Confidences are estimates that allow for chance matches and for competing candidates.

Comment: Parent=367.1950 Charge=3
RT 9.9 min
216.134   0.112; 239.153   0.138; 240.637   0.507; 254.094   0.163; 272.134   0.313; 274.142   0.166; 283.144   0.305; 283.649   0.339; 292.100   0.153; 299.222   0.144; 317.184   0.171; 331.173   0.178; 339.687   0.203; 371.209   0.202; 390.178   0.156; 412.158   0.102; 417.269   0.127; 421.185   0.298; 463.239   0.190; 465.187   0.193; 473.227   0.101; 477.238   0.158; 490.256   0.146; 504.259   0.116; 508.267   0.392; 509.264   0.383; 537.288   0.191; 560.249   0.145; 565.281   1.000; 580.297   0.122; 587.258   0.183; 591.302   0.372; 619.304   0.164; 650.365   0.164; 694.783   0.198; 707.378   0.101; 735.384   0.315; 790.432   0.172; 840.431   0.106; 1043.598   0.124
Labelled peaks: 371.209 [b(3)] | 508.267 [b(4)] | 565.281 [b(5)] | 283.144 [b(5)++] | 339.687 [b(6)++] | 735.384 [b(7)] | 477.238 [b(9)++] | 216.134 [y(2)-H2O] | 239.153 [b(2)-NH3] | 490.256 [b(4)-H2O] | 274.142 [b(5)-H2O++] | 331.173 [b(6)-NH3++] | 537.288 [a(5)]
Peptide: VRDHGLGMSK - probable
Calculated monoisotopic mass: 1098.5604 Da; Error: +2.5 ppm; Explained intensity: 40%; Protein match: histidine kinase (Fjoh_3461, A5FE88); Residues: 457-466; Precursor neutral mass: 1098.563 Da

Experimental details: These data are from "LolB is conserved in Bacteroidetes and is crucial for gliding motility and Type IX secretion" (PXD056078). The sample was obtained from Flavobacterium johnsoniae. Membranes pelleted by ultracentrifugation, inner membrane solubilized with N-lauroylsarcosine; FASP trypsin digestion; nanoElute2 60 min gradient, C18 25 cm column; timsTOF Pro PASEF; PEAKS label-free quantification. Protease: trypsin. Note that the instrument was timsTOF Pro.